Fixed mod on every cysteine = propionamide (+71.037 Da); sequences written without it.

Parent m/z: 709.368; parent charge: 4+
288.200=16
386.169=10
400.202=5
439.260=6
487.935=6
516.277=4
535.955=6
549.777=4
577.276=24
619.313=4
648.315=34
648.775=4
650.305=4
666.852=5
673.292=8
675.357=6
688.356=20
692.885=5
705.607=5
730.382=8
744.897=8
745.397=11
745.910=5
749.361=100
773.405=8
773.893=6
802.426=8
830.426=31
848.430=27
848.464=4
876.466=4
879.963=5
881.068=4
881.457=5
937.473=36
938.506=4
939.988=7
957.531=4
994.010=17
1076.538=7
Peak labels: 288.20 = y2, 577.28 = y4, 648.32 = y5, 749.36 = y6, 848.43 = y7, 1076.54 = y9, 730.38 = y14(2+), 400.20 = b3, 688.36 = b13(2+), 744.90 = b14(2+), 773.41 = b15(2+), 830.43 = b17(2+), 879.96 = b18(2+), 937.47 = b19(2+), 994.01 = b20(2+), 745.40 = b14(2+)+i
Best hit: CPKPVIAAVHGGCIGGGVDLVTACDIR, 90%
Elemental formula: C121H204N36O36S3
Calculated monoisotopic mass: 2833.4401 Da
Matched intensity: 73%
Backbone bonds with an ion: 12 of 26

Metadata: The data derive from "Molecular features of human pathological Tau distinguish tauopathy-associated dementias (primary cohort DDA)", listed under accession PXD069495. Source species: Homo sapiens. Sample conditions: material: cerebral cortex; clinical group: Alzheimer disease; extract: sarkosyl-insoluble fraction. Digestion of the proteins employed trypsin. For these measurements the instrument was timsTOF Pro.